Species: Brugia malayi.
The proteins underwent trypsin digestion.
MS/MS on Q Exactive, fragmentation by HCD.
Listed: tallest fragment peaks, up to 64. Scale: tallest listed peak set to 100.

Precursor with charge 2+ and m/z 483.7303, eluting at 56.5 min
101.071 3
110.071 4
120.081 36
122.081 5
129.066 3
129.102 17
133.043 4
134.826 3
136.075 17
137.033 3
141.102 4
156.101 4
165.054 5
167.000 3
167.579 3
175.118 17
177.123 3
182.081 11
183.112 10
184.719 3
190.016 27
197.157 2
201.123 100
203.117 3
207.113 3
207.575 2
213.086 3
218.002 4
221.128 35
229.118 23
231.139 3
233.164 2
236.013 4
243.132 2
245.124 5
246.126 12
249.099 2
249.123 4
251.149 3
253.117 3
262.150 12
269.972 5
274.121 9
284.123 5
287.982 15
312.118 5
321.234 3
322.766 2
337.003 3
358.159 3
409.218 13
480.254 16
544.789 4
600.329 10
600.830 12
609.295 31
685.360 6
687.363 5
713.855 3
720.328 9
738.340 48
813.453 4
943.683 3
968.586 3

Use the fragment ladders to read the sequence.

For the precursor at m/z 483.7303 in charge state 2+, the neutral mass is 965.446 Da.

Series: y; read from: C-terminus; start: water plus a proton (19.018):
y1 175.118: +156.100 = R
y2 262.150: +87.032 = S
y3 409.218: +147.068 = F
y4 480.254: +71.036 = A
y5 609.295: +129.041 = E
y6 738.340: +129.045 = E
Remaining mass between the last y ion and MH+: 228.11 = maybe D + L/I, or E + V; order not shown

Beginning at a proton (1.007), read the b ions from the N-terminus:
b2 229.118: +228.111 = maybe D + L/I, or E + V, or M + P; order not shown
b3 358.159: +129.041 = E

From these steps alone: [228.111 Da]EEAFSR.

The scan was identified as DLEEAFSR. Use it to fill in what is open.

228.111 = DL (calculated 228.111)
Total: 965.445 Da calculated, 965.446 Da from the precursor.

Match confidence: 99%
Annotation: 120.081 -> imm. F, 175.118 -> y1, 201.123 -> a2, 229.118 -> b2, 243.132 -> int(LE), 245.124 -> y2-NH3, 262.150 -> y2, 358.159 -> b3, 409.218 -> y3, 480.254 -> y4, 609.295 -> y5, 720.328 -> y6-H2O, 738.340 -> y6